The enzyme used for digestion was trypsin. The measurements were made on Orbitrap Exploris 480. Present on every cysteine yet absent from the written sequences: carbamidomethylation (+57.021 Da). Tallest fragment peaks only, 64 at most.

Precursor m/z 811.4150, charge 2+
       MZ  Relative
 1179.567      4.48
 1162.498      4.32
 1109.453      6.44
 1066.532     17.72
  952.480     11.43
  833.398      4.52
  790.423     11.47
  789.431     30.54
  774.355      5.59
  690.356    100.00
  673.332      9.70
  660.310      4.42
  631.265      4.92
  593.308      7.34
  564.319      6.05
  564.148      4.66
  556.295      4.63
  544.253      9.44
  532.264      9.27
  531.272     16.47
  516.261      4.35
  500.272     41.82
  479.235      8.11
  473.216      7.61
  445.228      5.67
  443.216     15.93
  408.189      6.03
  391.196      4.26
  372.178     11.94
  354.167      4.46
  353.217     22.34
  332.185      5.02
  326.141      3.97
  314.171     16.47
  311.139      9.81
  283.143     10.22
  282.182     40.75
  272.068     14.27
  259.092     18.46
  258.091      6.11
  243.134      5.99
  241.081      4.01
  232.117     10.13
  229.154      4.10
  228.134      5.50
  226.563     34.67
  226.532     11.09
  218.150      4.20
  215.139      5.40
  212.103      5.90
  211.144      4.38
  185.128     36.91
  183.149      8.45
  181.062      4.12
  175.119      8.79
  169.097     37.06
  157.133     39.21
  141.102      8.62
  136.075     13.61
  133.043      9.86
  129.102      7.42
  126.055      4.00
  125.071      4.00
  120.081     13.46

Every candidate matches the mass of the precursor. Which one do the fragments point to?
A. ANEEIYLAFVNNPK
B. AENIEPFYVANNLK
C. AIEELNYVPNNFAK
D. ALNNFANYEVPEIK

C.

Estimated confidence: firm, 99%
Matched peaks:
120.08  immonium F
129.10  y1-H2O
136.08  immonium Y
157.13  a2
185.13  b2
218.15  y2
314.17  b3
354.17  internal-IEE-H2O
372.18  internal-IEE
391.20  internal-LNY
443.22  b4
473.22  internal-PNNF
544.25  internal-PNNFA
556.30  b5
593.31  y5
673.33  y6-NH3
690.36  y6
789.43  y7
833.40  b7
952.48  y8
1066.53  y9